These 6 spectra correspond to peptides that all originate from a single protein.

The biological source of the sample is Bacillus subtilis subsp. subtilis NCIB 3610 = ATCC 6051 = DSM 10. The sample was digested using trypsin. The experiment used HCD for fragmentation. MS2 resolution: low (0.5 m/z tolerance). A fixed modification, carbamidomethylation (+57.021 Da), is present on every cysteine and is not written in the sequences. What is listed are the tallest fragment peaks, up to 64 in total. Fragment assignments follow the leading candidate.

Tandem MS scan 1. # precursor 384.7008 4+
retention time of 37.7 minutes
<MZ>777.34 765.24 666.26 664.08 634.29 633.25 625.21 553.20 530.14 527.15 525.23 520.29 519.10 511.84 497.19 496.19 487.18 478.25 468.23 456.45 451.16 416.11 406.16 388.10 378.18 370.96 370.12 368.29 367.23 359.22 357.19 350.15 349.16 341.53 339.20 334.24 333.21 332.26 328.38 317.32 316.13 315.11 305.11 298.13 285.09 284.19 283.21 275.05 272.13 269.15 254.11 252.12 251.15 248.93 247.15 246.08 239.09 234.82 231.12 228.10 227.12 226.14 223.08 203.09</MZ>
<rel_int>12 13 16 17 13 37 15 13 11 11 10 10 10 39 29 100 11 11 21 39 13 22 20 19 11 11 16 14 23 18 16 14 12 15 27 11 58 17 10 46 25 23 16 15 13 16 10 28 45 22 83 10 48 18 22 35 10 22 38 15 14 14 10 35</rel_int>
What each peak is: y2 +VK at 246.08, y3 +L at 359.22, y5 +HH at 633.25, y5^2+ at 317.32, y7^2+ +FM at 456.45, b3 +KGF at 333.21, b5 +YE at 625.21, y2-H2O at 228.10, b3-H2O at 315.11, b3-NH3 at 316.13, a3 at 305.11, y4-H2O or b4-H2O at 478.25, y4 or b4 at 496.19, b8-H2O^2+ or y8-H2O^2+ at 511.84, y5 13C at 634.29
Candidates:
1. KGFYEFMHHLVK | 0.99

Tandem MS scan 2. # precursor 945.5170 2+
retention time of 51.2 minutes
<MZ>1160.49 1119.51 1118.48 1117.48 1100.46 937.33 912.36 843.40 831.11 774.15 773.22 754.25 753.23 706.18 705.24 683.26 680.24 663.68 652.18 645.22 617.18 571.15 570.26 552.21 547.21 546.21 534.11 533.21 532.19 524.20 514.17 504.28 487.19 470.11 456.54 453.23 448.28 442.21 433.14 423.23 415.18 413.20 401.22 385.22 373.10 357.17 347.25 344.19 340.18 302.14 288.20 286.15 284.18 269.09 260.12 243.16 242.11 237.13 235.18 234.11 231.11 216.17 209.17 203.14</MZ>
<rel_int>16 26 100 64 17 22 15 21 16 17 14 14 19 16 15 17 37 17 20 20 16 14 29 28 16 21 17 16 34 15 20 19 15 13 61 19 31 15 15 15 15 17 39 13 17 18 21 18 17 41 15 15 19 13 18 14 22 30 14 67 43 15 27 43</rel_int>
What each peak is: y2 +SK at 234.11, y3 +I at 347.25, y4 +T at 448.28, y10 at 1117.48, y12^2+ +LK at 680.24, b2 +VM at 231.11, b3 +L at 344.19, b4 +G at 401.22, b5 +M at 532.19, b6 +L at 645.22, b5-H2O at 514.17, a2 at 203.14, a5 at 504.28, b5 13C at 533.21
Candidates:
1. VMLGMLKPWEGTVTISK | 0.99

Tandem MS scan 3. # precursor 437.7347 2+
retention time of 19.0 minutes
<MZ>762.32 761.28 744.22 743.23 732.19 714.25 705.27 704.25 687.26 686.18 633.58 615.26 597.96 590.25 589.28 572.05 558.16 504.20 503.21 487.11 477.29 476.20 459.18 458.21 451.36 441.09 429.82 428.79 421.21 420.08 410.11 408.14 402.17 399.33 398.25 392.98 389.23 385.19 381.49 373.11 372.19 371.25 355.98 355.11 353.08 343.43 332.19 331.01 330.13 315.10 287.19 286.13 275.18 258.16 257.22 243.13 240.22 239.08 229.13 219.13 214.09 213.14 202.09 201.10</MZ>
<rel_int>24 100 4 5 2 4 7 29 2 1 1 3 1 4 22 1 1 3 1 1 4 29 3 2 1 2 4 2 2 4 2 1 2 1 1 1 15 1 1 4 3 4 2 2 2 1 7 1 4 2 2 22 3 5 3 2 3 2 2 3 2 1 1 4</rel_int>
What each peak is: y2 +QK at 275.18, y3 +G at 332.19, y4 +G at 389.23, y5 +S at 476.20, y6 +L at 589.28, y7 +D at 704.25, y8 +G at 761.28, b3 +IGD at 286.13, y2-H2O at 257.22, y3-NH3 at 315.10, y5-NH3 at 459.18, y7-NH3 at 687.26, y5 13C at 477.29, y6 13C at 590.25, y7 13C at 705.27, y8 13C at 762.32
Candidates:
1. IGDLSGGQK | 0.99

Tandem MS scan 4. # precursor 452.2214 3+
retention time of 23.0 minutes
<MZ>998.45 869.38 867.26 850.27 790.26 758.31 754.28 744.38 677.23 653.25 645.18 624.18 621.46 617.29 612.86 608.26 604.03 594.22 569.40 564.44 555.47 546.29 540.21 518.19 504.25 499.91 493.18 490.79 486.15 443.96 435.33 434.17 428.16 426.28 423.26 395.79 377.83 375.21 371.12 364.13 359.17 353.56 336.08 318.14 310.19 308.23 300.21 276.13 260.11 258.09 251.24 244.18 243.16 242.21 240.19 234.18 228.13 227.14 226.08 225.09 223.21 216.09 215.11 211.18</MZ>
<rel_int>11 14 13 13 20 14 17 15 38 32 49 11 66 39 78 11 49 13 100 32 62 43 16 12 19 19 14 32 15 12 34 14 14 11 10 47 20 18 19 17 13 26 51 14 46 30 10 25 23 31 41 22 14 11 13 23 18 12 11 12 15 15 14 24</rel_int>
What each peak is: y2 +EK at 276.13, y3 +V at 375.21, y4 +E at 504.25, y5 +L at 617.29, y6 +H at 754.28, y6^2+ at 377.83, y7 +D at 869.38, y7^2+ at 435.33, y8 +E at 998.45, y8^2+ at 499.91, y9^2+ +E at 564.44, y10^2+ +N at 621.46, b2 +LN at 228.13, b4 +EE at 486.15, b8^2+ at 490.79, b9^2+ +V at 540.21, b2-NH3 at 211.18, b7^2+ or y7-H2O^2+ at 426.28
Candidates:
1. LNEEDHLEVEK | 0.99

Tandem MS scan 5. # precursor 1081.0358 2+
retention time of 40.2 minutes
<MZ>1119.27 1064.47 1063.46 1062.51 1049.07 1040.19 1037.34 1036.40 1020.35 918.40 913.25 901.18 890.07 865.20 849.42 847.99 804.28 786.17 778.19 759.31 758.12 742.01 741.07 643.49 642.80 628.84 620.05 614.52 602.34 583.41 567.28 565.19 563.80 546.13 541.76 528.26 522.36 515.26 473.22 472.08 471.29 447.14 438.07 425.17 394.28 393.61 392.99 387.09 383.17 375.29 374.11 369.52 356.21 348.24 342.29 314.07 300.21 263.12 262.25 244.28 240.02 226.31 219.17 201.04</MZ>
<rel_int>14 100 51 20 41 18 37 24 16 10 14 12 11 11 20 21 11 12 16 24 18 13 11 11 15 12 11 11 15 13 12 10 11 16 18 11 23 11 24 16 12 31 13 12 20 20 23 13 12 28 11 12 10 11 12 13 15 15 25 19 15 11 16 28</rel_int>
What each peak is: y2 +DK at 262.25, y3 +L at 375.29, y4 +F at 522.36, y12^2+ at 758.12, b2 +TV at 201.04, b3 +V at 300.21, b4 +M[Oxidation] at 447.14, b5 +V at 546.13, b8 +THE at 913.25, b5-H2O at 528.26
Candidates:
1. TVVM[Oxidation]VTHEQNEVQQFLDK | 0.99

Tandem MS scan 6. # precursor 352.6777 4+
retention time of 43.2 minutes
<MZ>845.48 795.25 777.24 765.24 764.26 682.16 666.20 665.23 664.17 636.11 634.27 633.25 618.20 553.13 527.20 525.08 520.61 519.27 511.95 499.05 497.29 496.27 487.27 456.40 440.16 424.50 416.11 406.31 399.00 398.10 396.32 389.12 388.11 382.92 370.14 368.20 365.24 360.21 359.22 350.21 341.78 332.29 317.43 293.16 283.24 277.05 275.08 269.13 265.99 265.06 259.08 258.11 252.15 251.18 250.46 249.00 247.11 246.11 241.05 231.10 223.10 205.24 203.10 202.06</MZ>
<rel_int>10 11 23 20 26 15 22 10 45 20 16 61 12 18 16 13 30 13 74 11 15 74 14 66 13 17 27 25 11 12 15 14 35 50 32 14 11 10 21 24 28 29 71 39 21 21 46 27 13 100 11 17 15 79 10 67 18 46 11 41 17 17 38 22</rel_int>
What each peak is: y2 +VK at 246.11, y3 +L at 359.22, y4 +H at 496.27, y5 +H at 633.25, y5^2+ at 317.43, y6 +M at 764.26, y6^2+ at 382.92, y7^2+ +F at 456.40, y8^2+ +E at 520.61, b3 +GFY at 368.20, b6^2+ +EFM at 388.11, b8^2+ +HH at 525.08, y4 13C at 497.29, y5 13C at 634.27
Candidates:
1. GFYEFMHHLVK | 0.99

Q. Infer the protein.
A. High-affinity zinc uptake system ATP-binding protein ZnuC (znuC, O34946).

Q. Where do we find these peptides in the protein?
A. VMLGMLKPWEGTVTISK (48-64), LNEEDHLEVEK (110-120), IGDLSGGQK (135-143), KGFYEFMHHLVK (174-185), GFYEFMHHLVK (175-185), TVVMVTHEQNEVQQFLDK (190-207).

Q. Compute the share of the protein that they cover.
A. In residues: 67 of 231, or 29%.